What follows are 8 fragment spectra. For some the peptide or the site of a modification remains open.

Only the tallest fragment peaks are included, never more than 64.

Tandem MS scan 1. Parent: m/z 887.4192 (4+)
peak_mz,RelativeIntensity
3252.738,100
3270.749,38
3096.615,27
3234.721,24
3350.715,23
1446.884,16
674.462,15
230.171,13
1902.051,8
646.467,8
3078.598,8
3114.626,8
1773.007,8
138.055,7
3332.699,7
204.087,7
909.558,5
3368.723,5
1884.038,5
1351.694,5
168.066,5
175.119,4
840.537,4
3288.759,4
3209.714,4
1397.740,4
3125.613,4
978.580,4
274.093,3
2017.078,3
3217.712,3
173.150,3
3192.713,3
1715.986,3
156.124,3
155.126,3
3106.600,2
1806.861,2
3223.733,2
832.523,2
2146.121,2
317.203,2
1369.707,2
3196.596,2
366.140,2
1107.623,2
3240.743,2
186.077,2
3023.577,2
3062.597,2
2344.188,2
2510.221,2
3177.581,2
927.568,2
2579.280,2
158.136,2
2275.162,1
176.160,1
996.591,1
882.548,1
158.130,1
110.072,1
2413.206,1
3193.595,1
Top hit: (tmt)-SK(tmt)PS(ph)S(ph)S(ph)EEDEGPGDK(tmt)QEK(tmt)ATQR (98%)
Ions assigned: y1 = 175.119; whole tag = 230.171; b1 = 317.203; a2 = 646.467; b2 = 674.462; y5 = 832.523; b4-H3PO4 = 840.537; y8 = 1446.884; y11 = 1715.986; y12 = 1773.007; y13-H2O = 1884.038; y13 = 1902.051; y14 = 2017.078; y15 = 2146.121; y16 = 2275.162; y17-H3PO4 = 2344.188

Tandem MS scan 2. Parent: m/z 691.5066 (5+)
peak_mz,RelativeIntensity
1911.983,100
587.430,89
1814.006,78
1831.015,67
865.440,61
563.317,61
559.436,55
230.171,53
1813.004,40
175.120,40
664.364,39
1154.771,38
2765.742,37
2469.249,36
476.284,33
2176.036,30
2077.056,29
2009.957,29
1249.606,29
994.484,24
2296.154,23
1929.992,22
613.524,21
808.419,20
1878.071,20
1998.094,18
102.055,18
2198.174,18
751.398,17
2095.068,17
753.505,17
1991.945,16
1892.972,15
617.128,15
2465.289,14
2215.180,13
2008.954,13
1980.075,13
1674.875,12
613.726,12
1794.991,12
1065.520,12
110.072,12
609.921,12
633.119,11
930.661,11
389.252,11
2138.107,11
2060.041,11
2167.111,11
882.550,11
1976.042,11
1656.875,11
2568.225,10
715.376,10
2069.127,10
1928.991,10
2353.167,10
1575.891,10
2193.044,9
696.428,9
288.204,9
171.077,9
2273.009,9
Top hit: (tmt)-K(tmt)PS(ph)GGSS(ph)RGNS(ph)RPGT(ph)PSAEGGSTSSTLR (30%); alternatively (tmt)-K(tmt)PS(ph)GGS(ph)SRGNS(ph)RPGT(ph)PSAEGGSTSSTLR (25%); alternatively (tmt)-K(tmt)PS(ph)GGS(ph)S(ph)RGNSRPGT(ph)PSAEGGSTSSTLR (20%); alternatively (tmt)-K(tmt)PSGGS(ph)S(ph)RGNS(ph)RPGT(ph)PSAEGGSTSSTLR (10%); alternatively none of these (15%)
Too few site-determining ions to place the modification firmly.
Ions assigned under the best match: E immonium = 102.055; y1 = 175.120; whole tag = 230.171; y2 = 288.204; y3 = 389.252; y4 = 476.284; a1 = 559.436; y5 = 563.317; b1 = 587.430; y6 = 664.364; y7 = 751.398; b3-H3PO4 = 753.505; y8 = 808.419; y9 = 865.440; y10 = 994.484; y11 = 1065.520; y13 = 1249.606

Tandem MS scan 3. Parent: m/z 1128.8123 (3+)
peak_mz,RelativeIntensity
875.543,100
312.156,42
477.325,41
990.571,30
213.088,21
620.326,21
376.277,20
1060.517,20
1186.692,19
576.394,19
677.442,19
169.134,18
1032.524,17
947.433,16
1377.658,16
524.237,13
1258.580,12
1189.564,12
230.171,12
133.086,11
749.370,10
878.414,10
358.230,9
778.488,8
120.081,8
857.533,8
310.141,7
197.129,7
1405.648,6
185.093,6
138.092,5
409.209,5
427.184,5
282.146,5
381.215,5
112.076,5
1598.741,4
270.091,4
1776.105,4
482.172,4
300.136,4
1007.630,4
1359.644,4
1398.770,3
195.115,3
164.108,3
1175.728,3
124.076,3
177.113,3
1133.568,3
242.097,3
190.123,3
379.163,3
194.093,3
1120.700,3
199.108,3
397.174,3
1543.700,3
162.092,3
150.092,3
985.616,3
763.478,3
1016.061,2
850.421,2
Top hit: (tmt)-QFDEES(ph)LES(ph)FS(ph)SMPDPVDPTTVTK(tmt) (40%); alternatively (tmt)-QFDEES(ph)LES(ph)FSS(ph)MPDPVDPTTVTK(tmt) (35%); alternatively (tmt)-QFDEES(ph)LESFS(ph)S(ph)MPDPVDPTTVTK(tmt) (25%)
Too few site-determining ions to place the modification firmly.
Ions assigned under the best match: F immonium = 120.081; int(PV-CO) = 169.134; int(PD-CO) = 185.093; int(PV) = 197.129; int(PT) = 199.108; int(PD) = 213.088; whole tag = 230.171; int(PDP) = 310.141; int(DPV) = 312.156; b1 = 358.230; y1 = 376.277; int(PDPV) = 409.209; int(DPVD) = 427.184; y2 = 477.325; int(PDPVD) = 524.237; y3 = 576.394; b3 = 620.326; y4 = 677.442; b4 = 749.370; y5 = 778.488; a5 = 850.421; y6-H2O = 857.533; y6 = 875.543; b5 = 878.414; b6-H3PO4 = 947.433; y7 = 990.571; b7-H3PO4 = 1060.517; y9 = 1186.692; b8-H3PO4 = 1189.564; y11 = 1398.770

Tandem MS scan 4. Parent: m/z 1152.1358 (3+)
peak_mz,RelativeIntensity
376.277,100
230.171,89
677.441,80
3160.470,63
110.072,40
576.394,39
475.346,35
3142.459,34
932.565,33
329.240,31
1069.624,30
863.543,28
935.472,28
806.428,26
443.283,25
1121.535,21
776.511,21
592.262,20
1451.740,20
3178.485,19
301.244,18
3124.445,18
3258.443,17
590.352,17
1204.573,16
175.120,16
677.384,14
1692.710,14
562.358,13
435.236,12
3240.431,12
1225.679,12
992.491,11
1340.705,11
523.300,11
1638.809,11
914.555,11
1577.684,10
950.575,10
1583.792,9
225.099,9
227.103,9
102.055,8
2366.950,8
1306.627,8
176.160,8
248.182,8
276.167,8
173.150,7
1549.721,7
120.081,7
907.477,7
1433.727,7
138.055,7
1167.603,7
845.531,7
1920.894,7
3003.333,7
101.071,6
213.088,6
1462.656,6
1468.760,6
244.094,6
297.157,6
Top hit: (tmt)-VNFSEEGET(ph)EEDDQDS(ph)SHS(ph)SVTTVK(tmt) (50%); alternatively (tmt)-VNFSEEGET(ph)EEDDQDSS(ph)HS(ph)SVTTVK(tmt) (30%); alternatively (tmt)-VNFSEEGET(ph)EEDDQDS(ph)SHSS(ph)VTTVK(tmt) (5%)
Too few site-determining ions to place the modification firmly.
Ions assigned under the best match: Q immonium = 101.071; E immonium = 102.055; H immonium = 110.072; F immonium = 120.081; int(SH) = 225.099; whole tag = 230.171; int(DQ) = 244.094; a1 = 301.244; b1 = 329.240; y1 = 376.277; b2 = 443.283; y2 = 475.346; a3 = 562.358; y3 = 576.394; b3 = 590.352; b4 = 677.384; y4 = 677.441; y5 = 776.511; b5 = 806.428; y6-H2O = 845.531; y6 = 863.543; a6 = 907.477; y7-H3PO4 = 932.565; b6 = 935.472; b7 = 992.491; y8-H3PO4 = 1069.624; b8 = 1121.535; y8 = 1167.603; b9-H3PO4 = 1204.573; b11-H3PO4 = 1462.656; b12-H3PO4 = 1577.684; b13-H3PO4 = 1692.710

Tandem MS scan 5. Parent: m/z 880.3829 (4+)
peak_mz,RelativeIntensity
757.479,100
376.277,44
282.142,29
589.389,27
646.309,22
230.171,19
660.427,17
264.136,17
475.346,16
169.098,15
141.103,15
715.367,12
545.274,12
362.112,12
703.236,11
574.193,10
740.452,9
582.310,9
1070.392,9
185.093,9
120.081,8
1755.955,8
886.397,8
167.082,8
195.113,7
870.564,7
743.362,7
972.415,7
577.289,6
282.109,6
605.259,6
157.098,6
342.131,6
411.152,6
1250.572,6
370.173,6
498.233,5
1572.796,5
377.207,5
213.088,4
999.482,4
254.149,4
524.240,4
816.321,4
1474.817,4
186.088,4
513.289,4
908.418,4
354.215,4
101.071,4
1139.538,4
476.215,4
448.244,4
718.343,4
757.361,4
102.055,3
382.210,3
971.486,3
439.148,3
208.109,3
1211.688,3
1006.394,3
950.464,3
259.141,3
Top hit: (tmt)-M(ox)AES(ph)PC(cam)S(ph)PSGQQPPSPPS(ph)PDELPANVK(tmt) (85%); alternatively (tmt)-M(ox)AES(ph)PC(cam)S(ph)PSGQQPPS(ph)PPSPDELPANVK(tmt) (5%)
Too few site-determining ions to place the modification firmly.
Ions assigned under the best match: Q immonium = 101.071; E immonium = 102.055; int(PA-CO) = 141.103; int(PS-CO) = 157.098; int(PS-H2O) = 167.082; int(PA) = 169.098; int(PS) = 185.093; int(GQ) = 186.088; int(PP) = 195.113; int(PD) = 213.088; whole tag = 230.171; int(PDE) = 342.131; int(PPS(ph)) = 362.112; int(PSGQ) = 370.173; y1 = 376.277; b1 = 377.207; int(PANV) = 382.210; b2 = 448.244; y2 = 475.346; int(PSGQQ) = 498.233; b3-CH4SO = 513.289; int(PPS(ph)PD) = 574.193; b3 = 577.289; y3 = 589.389; b4-H3PO4 = 646.309; y4 = 660.427; int(PPS(ph)PDE) = 703.236; y5-NH3 = 740.452; b5-H3PO4 = 743.362; y5 = 757.479; y6 = 870.564; b7-H3PO4 = 1070.392; y9 = 1211.688; y21-H2O++ = 1250.572; y12-H3PO4 = 1474.817; y12 = 1572.796; y15-H3PO4 = 1755.955

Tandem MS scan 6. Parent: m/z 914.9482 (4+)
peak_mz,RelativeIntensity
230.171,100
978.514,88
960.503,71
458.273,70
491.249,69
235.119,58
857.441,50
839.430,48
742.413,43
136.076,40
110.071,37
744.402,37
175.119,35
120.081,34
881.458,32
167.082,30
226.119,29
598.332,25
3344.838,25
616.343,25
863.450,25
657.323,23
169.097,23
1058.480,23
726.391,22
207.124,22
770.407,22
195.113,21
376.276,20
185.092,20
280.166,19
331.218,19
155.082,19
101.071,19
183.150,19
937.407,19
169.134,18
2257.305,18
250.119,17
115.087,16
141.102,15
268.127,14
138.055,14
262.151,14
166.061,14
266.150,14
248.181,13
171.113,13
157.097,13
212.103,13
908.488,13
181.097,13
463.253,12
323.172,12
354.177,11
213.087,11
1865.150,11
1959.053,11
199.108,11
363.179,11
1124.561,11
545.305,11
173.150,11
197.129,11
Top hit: (tmt)-TC(cam)PS(ph)LSPTS(ph)PLNNK(tmt)GILS(ph)LPHQASPVSR (30%); alternatively (tmt)-TC(cam)PS(ph)LSPT(ph)S(ph)PLNNK(tmt)GILSLPHQASPVSR (30%); alternatively (tmt)-TC(cam)PS(ph)LS(ph)PTS(ph)PLNNK(tmt)GILSLPHQASPVSR (15%); alternatively (tmt)-TC(cam)PSLS(ph)PT(ph)S(ph)PLNNK(tmt)GILSLPHQASPVSR (5%); alternatively none of these (20%)
Too few site-determining ions to place the modification firmly.
Ions assigned under the best match: Q immonium = 101.071; H immonium = 110.071; int(SP-CO) = 157.097; int(SP-H2O) = 167.082; int(PV-CO) = 169.134; int(GI) = 171.113; y1 = 175.119; int(PT-H2O) = 181.097; int(SP) = 185.092; int(PV) = 197.129; int(PT) = 199.108; int(PH-CO) = 207.124; whole tag = 230.171; int(PH) = 235.119; y2 = 262.151; b1 = 331.218; int(PHQ) = 363.179; y4 = 458.273; a2 = 463.253; b2 = 491.249; y5 = 545.305; y6-H2O = 598.332; y6 = 616.343; b4-H3PO4 = 657.323; y7-H2O = 726.391; y7 = 744.402; b5-H3PO4 = 770.407; b6-H3PO4 = 857.441; y8-H2O = 863.450; y8 = 881.458; b6-H2O = 937.407; y9-H2O = 960.503; y9 = 978.514

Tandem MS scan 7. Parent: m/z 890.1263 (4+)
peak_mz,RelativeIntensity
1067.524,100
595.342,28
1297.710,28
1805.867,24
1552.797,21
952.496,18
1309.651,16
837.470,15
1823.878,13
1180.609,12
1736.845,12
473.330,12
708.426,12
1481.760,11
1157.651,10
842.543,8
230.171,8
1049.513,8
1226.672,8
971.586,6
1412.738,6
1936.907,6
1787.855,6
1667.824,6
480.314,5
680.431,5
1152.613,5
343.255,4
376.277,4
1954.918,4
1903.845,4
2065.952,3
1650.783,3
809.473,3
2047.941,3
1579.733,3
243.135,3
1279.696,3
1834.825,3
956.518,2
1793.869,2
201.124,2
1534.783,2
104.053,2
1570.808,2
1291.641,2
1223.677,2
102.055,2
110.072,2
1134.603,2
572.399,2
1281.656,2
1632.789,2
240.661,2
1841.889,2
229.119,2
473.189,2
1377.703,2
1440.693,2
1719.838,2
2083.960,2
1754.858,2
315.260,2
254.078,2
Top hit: (tmt)-IHDLEDDLEMS(ph)SDAS(ph)DAS(ph)GEEGGRVPK(tmt) (40%); alternatively (tmt)-IHDLEDDLEMSS(ph)DAS(ph)DAS(ph)GEEGGRVPK(tmt) (35%); alternatively (tmt)-IHDLEDDLEMS(ph)S(ph)DASDAS(ph)GEEGGRVPK(tmt) (20%)
Too few site-determining ions to place the modification firmly.
Ions assigned under the best match: E immonium = 102.055; M immonium = 104.053; H immonium = 110.072; int(DL-CO) = 201.124; int(DL) = 229.119; whole tag = 230.171; b2++ = 240.661; int(LE) = 243.135; a1 = 315.260; b1 = 343.255; y1 = 376.277; int(DLED) = 473.189; y2 = 473.330; b2 = 480.314; y3 = 572.399; b3 = 595.342; a4 = 680.431; b4 = 708.426; a5 = 809.473; b5 = 837.470; y6 = 842.543; b6 = 952.496; y7 = 971.586; b7-H2O = 1049.513; b7 = 1067.524; a8 = 1152.613; y9 = 1157.651; b8 = 1180.609; y10-H3PO4 = 1226.672; a9 = 1281.656; b9-H2O = 1291.641; y11-H3PO4 = 1297.710; b9 = 1309.651; y12-H3PO4 = 1412.738; b10 = 1440.693; y13-H3PO4 = 1579.733; y14-H3PO4 = 1650.783

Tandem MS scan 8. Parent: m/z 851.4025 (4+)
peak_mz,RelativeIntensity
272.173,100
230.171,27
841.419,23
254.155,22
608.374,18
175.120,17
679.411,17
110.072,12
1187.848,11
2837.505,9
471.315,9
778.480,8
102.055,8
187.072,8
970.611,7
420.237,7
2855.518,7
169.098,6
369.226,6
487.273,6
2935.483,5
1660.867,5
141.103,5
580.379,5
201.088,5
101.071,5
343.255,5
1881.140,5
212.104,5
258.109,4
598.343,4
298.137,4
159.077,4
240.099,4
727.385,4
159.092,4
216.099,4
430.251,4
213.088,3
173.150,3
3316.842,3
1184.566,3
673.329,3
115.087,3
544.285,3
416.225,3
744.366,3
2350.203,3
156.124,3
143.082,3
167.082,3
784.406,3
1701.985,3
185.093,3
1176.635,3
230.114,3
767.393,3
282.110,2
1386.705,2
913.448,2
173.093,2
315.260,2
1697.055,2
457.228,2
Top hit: (tmt)-LQHAVPADDGTTRS(ph)PS(ph)IDS(ph)IQK(tmt)DPR (55%); alternatively (tmt)-LQHAVPADDGT(ph)TRSPS(ph)IDS(ph)IQK(tmt)DPR (5%); alternatively (tmt)-LQHAVPADDGT(ph)TRS(ph)PS(ph)IDSIQK(tmt)DPR (5%); alternatively (tmt)-LQHAVPADDGTT(ph)RSPS(ph)IDS(ph)IQK(tmt)DPR (5%); alternatively none of these (30%)
Too few site-determining ions to place the modification firmly.
Ions assigned under the best match: Q immonium = 101.071; H immonium = 110.072; int(PA-CO) = 141.103; int(GT) = 159.077; int(PA) = 169.098; y1 = 175.120; int(DP-CO) = 185.093; int(AD) = 187.072; int(DP) = 213.088; whole tag = 230.171; y2 = 272.173; a1 = 315.260; b1 = 343.255; int(GTTR) = 416.225; b2 = 471.315; a3 = 580.379; b3 = 608.374; b4 = 679.411; b5 = 778.480; b9 = 1176.635; b14-H3PO4 = 1660.867

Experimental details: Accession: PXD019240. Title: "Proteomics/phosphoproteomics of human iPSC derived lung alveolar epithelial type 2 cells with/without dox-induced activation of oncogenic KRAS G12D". Sample origin: Homo sapiens. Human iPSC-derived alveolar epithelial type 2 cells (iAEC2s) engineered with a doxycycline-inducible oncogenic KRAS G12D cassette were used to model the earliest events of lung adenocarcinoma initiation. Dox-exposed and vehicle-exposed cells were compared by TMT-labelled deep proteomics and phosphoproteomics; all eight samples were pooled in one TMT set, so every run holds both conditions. Proteolysis: trypsin. Analysis was carried out on Q Exactive HF-X. Multiply charged fragments may be listed at their singly charged m/z, since the data were charge-deconvoluted.